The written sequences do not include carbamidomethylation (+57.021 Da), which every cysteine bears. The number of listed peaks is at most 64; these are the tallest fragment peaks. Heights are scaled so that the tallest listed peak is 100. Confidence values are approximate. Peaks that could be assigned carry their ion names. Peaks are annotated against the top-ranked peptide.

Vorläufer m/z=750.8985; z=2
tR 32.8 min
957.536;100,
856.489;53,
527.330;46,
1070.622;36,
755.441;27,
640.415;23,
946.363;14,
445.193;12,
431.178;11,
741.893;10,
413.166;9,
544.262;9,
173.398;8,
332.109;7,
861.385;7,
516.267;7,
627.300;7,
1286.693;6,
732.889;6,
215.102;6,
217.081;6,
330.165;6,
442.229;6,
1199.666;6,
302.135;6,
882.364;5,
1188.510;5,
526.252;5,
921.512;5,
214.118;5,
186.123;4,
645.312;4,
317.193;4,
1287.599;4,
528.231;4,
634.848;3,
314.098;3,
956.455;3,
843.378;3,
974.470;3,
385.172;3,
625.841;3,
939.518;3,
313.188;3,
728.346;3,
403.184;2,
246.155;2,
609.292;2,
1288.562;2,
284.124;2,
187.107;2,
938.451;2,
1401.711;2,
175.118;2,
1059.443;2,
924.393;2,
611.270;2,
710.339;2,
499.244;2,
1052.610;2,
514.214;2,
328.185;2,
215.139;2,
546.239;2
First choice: unidentified
Measured neutral mass: 1499.782 Da

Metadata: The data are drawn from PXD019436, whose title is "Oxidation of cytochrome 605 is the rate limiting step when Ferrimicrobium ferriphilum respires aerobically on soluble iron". Source organism: Ferrimicrobium acidiphilum DSM 19497. enzyme=trypsin. Data were collected with HCD fragmentation on Orbitrap Fusion.